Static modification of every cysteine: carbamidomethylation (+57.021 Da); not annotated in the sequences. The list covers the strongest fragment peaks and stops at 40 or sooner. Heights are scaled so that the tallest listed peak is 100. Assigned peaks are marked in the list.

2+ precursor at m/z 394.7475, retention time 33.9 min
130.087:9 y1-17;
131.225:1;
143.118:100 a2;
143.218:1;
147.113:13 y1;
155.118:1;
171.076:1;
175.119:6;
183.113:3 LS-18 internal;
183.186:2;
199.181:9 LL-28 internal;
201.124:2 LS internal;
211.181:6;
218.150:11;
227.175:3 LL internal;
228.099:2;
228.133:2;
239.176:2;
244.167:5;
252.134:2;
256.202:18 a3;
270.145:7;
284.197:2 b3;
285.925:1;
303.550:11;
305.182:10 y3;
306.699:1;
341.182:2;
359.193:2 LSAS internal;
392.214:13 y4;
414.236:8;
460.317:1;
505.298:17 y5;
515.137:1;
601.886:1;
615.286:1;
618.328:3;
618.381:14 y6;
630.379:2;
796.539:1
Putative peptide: GLLLSASK, probability 98%
Mods: none
Formula: C35H65N9O11
Precursor error: +0.1 ppm
Explained intensity: 72%
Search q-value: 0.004
Protein match: SEC14 like lipid binding 2 (SEC14L2, F7DIB3)
Position in protein: 110-117
Taxon: Equus caballus

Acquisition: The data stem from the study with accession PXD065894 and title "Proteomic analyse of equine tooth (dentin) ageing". Species sampled: Equus caballus. Conditions of this sample: material: dentin. Protease used: trypsin. Spectrometer: Q Exactive HF.